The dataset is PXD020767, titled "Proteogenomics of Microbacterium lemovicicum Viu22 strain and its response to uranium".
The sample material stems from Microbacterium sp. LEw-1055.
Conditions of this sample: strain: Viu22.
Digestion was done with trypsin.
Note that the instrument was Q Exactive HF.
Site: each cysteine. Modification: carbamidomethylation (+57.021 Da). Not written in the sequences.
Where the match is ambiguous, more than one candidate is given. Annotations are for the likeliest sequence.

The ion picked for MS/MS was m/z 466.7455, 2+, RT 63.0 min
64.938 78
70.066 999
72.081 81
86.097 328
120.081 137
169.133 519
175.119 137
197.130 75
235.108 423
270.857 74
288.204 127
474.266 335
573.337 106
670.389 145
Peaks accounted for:
175.119 y1
288.204 y2
474.266 y4
573.337 y5
670.389 y6
235.108 a2
169.133 PV-CO internal
197.130 PV internal
70.066 Imm-P
72.081 Imm-V
86.097 Imm-L/I
120.081 Imm-F
Putative peptide: DFPVGELR
P(correct): 0.99
Elemental formula: C42H65N11O13
Monoisotopic mass: 931.4763 Da
Matched intensity: 96%
Bonds covered: 5 of 7
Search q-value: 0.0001
Neutral mass: 931.476 Da
Residues the ladder does not order: D1-F2, G5-E6